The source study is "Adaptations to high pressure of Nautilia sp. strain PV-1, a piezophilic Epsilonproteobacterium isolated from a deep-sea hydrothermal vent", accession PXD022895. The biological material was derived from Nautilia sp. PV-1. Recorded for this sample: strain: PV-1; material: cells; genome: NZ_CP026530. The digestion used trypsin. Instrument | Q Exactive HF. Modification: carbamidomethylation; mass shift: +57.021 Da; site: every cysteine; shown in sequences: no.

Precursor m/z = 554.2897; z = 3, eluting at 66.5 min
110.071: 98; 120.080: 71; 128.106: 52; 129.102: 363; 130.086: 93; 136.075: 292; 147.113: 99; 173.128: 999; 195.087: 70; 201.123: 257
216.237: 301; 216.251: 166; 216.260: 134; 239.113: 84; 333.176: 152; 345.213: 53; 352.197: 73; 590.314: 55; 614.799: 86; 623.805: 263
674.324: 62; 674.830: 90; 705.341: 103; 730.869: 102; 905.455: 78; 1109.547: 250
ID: SILTHGFTVDEKGEK
P(correct): 0.99
Other possibilities: none
Calculated monoisotopic mass: 1659.8468 Da
Explained intensity: 78%
Backbone bonds with an ion: 9 of 14
Order not fixed by the main ion series: S1-I2, G6-F7, T8-V9, E11-K12, G13-E14
Fragment matches: 110.07 is imm. H, 120.08 is imm. F, 129.10 is y1-18, 130.09 is y1-17, 147.11 is y1, 173.13 is a2, 195.09 is internal HG, 201.12 is b2, 239.11 is internal TH, 333.18 is y3, 352.20 is internal LTH, 590.31 is y5, 614.80 is y11-18^2, 623.81 is y11^2, 674.32 is y12^2, 674.83 is y12^2 M+1, 705.34 is y6, 730.87 is y13^2, 905.46 is y8, 1109.55 is y10